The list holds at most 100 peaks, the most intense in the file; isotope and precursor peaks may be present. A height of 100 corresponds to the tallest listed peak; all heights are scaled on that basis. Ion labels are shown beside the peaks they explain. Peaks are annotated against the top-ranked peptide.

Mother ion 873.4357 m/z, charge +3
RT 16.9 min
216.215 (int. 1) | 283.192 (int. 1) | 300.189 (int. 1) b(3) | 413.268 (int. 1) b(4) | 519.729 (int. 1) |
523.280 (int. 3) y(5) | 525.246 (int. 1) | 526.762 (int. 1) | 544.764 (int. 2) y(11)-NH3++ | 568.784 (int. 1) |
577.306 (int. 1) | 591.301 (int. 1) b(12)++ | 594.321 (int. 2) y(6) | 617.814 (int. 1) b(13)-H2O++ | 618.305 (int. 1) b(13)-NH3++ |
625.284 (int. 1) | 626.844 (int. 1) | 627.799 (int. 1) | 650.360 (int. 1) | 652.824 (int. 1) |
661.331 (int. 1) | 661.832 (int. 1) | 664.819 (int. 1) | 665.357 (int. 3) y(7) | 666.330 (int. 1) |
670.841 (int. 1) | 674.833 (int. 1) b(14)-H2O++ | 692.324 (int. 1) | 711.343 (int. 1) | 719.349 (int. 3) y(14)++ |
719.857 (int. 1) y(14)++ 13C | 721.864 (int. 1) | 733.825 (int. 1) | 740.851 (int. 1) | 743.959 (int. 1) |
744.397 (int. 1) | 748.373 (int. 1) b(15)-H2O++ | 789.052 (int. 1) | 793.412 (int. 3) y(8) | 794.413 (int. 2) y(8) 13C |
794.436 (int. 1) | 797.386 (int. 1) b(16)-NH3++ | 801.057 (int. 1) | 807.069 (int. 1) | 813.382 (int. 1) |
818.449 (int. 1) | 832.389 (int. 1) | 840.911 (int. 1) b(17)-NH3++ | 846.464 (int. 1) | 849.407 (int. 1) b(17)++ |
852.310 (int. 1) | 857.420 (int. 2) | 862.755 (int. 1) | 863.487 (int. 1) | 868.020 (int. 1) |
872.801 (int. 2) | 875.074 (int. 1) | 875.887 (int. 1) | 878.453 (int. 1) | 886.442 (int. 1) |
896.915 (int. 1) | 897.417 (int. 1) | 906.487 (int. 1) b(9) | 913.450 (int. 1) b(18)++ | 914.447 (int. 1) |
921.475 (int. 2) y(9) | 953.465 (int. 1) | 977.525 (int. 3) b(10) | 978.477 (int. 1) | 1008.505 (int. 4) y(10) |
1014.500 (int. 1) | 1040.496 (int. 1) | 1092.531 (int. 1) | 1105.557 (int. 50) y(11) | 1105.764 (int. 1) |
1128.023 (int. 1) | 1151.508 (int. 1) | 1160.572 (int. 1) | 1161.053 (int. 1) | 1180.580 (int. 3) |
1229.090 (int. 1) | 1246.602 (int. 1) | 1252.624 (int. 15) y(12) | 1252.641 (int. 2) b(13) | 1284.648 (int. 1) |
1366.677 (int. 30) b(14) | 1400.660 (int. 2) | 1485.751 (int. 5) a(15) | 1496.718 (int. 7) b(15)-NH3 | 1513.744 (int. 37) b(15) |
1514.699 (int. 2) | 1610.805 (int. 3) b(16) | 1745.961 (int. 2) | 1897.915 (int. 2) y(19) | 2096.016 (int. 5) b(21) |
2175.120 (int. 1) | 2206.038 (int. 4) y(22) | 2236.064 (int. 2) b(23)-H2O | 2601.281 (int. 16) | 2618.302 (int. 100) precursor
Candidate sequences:
1. LSVLGNHQGAGFANFPSQQAASAFAK - very strong
Molecular formula: C117H176N34O35; Precursor mass error: -7.0 ppm; Bonds covered: 15 of 25; Observed mass: 2617.285 Da; Residues whose order the peaks leave open: L1-V3, G5-H7, Q8-G9, G11-F12, S22-K26

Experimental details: Proteins were proteolysed with trypsin. MS/MS on timsTOF Pro, fragmentation by CID.